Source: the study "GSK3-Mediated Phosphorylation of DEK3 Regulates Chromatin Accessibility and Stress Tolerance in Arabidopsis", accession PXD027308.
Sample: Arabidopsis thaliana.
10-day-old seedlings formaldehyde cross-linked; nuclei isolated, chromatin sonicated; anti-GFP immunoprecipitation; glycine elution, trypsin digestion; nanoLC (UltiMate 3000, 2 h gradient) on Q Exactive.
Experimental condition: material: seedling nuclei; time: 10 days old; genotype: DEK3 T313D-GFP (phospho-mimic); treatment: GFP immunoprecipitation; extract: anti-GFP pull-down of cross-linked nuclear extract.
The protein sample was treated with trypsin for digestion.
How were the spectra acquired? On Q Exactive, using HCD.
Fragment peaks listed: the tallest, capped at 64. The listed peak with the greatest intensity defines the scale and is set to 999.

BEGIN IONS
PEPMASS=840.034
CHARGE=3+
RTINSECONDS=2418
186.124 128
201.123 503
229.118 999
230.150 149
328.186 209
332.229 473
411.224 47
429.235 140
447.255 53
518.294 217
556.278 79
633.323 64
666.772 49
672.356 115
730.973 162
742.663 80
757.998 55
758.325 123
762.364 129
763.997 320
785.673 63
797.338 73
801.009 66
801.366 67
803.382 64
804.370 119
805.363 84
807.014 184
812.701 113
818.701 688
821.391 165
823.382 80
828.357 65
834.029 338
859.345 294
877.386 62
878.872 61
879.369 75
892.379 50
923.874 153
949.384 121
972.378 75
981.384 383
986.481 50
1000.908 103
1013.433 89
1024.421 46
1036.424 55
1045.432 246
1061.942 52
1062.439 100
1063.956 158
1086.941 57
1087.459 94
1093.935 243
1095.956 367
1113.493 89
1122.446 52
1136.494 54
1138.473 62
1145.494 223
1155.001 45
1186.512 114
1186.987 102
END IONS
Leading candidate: VEVTKDEGQAEATNM[+15.9949]DEDADGKK + a sodium ion in place of a proton (+21.982 Da) (site open)
P(correct): 90%
Observed mass: 2517.080 Da
Peak assignments: b2+ at 229.118, parent-CH4SO+++ at 818.701, a2+ at 201.123, y3+ at 332.229, y18++ at 981.384, y20++ at 1095.956, parent-H2O+++ at 834.029, y21+++ at 763.997, y16++ at 859.345, y19++ at 1045.432, b20++ at 1093.935, y21++ at 1145.494, y5+ at 518.294, b3+ at 328.186, y22+++ at 807.014, y20+++ at 730.973, y20-CH4SO++ at 1063.956, y17++ at 923.874, int(TK) at 230.150, b4+ at 429.235, y7+ at 762.364, int(GK) at 186.124, y18-CH4SO++ at 949.384, b6+ at 672.356, b18++ at 1000.908, y19-CH4SO++ at 1013.433, y21-CH4SO++ at 1113.493, y18-H2O++ at 972.378, b16++ iso1 at 879.369, y6+ at 633.323, y8+ at 877.386, y10+ at 1138.473, b16++ at 878.872, y20-H2O++ at 1086.941, b19++ at 1036.424, y21-H2O++ at 1136.494, y4+ at 447.255, b21++ at 1122.446, b9+ at 986.481, b4-H2O+ at 411.224, y9+ at 1024.421